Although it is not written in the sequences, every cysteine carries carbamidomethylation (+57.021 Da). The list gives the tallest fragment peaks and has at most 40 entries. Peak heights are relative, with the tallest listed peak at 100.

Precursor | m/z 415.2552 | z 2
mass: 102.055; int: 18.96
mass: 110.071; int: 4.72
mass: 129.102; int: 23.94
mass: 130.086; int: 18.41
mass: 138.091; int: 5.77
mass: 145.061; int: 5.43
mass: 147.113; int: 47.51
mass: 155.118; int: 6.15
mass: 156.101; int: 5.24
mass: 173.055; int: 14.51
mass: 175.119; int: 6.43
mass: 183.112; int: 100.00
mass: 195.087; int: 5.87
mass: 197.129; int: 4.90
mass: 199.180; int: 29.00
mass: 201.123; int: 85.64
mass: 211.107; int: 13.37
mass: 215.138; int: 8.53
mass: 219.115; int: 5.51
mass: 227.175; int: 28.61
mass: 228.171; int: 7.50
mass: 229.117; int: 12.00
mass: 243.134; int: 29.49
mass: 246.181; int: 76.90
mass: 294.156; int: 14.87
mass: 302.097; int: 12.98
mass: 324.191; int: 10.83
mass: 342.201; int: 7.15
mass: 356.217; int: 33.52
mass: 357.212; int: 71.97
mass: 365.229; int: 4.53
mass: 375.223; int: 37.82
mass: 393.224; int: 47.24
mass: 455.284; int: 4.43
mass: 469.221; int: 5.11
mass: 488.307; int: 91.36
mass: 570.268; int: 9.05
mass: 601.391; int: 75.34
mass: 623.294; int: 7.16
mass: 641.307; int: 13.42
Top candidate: EVLLEVK - 0.99
Elemental formula: C38H68N8O12 | Monoisotopic mass: 828.4957 Da | Intensity explained: 72% | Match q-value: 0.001 | Measured neutral mass: 828.496 Da
Peak assignments: 102.055 [a1] | 129.102 [y1-H2O] | 130.086 [y1-NH3] | 147.113 [y1] | 199.180 [internal LL-CO] | 201.123 [a2] | 211.107 [b2-H2O] | 215.138 [internal LE-CO] | 227.175 [internal LL] | 228.171 [y2-H2O] | 229.117 [b2] | 243.134 [internal LE] | 246.181 [y2] | 324.191 [b3-H2O] | 342.201 [b3] | 356.217 [internal LLE] | 357.212 [y3-H2O] | 375.223 [y3] | 455.284 [b4] | 488.307 [y4] | 601.391 [y5]

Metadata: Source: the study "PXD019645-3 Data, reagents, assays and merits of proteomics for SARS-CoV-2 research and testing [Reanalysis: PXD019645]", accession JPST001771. The sample: material: cells. enzyme=trypsin. The peptides were measured on Orbitrap Fusion Lumos.